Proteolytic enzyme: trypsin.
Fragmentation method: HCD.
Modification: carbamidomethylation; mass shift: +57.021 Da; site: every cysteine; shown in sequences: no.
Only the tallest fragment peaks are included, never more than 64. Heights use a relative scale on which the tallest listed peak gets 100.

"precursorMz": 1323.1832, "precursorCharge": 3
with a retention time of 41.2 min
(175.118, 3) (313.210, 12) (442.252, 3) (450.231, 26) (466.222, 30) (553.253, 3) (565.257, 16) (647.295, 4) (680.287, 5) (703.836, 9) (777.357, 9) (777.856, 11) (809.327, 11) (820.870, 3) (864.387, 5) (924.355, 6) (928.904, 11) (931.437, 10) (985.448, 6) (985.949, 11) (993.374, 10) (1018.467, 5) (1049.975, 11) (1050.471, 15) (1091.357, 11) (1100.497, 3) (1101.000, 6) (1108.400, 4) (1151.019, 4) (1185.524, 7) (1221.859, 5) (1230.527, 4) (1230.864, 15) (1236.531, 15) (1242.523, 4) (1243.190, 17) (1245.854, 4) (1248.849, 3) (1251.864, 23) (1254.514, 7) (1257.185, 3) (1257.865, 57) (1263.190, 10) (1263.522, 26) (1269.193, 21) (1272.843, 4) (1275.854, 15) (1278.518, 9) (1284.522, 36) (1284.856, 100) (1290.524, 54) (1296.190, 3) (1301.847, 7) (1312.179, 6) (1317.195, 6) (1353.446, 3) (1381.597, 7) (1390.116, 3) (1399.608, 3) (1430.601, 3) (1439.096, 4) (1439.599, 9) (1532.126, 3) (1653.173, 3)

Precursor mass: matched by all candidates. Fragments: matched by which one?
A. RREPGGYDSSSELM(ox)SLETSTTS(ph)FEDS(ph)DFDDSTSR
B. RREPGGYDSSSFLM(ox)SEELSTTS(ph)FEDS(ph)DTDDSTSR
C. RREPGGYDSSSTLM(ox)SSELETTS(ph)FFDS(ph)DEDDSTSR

RREPGGYDSSSTLM(ox)SSELETTS(ph)FFDS(ph)DEDDSTSR, candidate C.

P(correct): 90%
Alternatives: RREPGGYDSSSTLM(ox)SSELETT(ph)SFFDS(ph)DEDDSTSR (5%)
Assigned peaks for the first candidate: 175.118 y1, 450.231 y4, 565.257 y5, 680.287 y6, 809.327 y7, 924.355 y8, 1091.357 y9, 1353.446 y11, 313.210 b2, 442.252 b3, 931.437 b8, 466.222 b8++, 1018.467 b9, 553.253 b10++, 647.295 b12++, 703.836 b13++, 777.357 b14++, 820.870 b15++, 864.387 b16++, 928.904 b17++, 985.448 b18++, 1049.975 b19++, 1100.497 b20++, 1151.019 b21++, 1381.597 b24++, 1439.096 b25++, 993.374 y9-H3PO4, 1108.400 y10-H3PO4, 1185.524 b22-H3PO4++, 1390.116 b25-H3PO4++, 1290.524 precursor-H3PO4+++, 1301.847 precursor-CH4SO+++, 777.856 b14++ iso1, 985.949 b18++ iso1, 1050.471 b19++ iso1, 1101.000 b20++ iso1, 1439.599 b25++ iso1